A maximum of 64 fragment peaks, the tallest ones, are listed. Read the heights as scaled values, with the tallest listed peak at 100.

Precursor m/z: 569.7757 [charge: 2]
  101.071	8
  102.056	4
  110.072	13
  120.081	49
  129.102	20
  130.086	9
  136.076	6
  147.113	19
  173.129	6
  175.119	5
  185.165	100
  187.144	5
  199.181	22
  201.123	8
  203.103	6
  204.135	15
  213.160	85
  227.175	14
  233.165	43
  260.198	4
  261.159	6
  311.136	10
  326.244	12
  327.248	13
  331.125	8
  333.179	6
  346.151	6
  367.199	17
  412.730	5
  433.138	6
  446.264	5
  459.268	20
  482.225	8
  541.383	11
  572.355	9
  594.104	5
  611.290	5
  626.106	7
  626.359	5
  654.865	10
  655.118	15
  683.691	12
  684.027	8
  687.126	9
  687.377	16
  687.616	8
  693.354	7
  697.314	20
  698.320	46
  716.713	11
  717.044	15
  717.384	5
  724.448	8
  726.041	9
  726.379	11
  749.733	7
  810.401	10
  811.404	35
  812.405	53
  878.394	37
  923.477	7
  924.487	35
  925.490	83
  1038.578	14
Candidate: FIDGEMLEGK, probability 99%
Modifications: none
Calculated monoisotopic mass: 1137.5376 Da
Bonds covered: 5 of 9
Source protein: Histone-lysine N-methyltransferase SETD7 (Setd7, Q8VHL1)
Organism: Mus musculus
Precursor neutral mass: 1137.537 Da
Residues whose order the peaks leave open: F1-I2, D3-M6
Assignments: 147.113 -> y1, 204.135 -> y2, 333.179 -> y3, 446.264 -> y4, 878.394 -> y8, 261.159 -> b2, 129.102 -> y1-H2O, 130.086 -> y1-NH3, 233.165 -> a2, 102.056 -> immonium E, 120.081 -> immonium F
Probable co-eluting peptide: VLLLSQDYGK (2+, m/z 568.32): 213.160 -> b2, 326.244 -> b3, 367.199 -> y3, 482.225 -> y4, 697.314 -> y6, 810.401 -> y7

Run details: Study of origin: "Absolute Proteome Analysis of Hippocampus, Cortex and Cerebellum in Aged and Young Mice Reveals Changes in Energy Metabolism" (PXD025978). The sample was sourced from Mus musculus. Recorded for this sample: strain: C57BL/10J; extract: SDS lysate, MED FASP LysC and trypsin digest. Digested with trypsin. Instrument used: Q Exactive HF. Fragmentation used: HCD.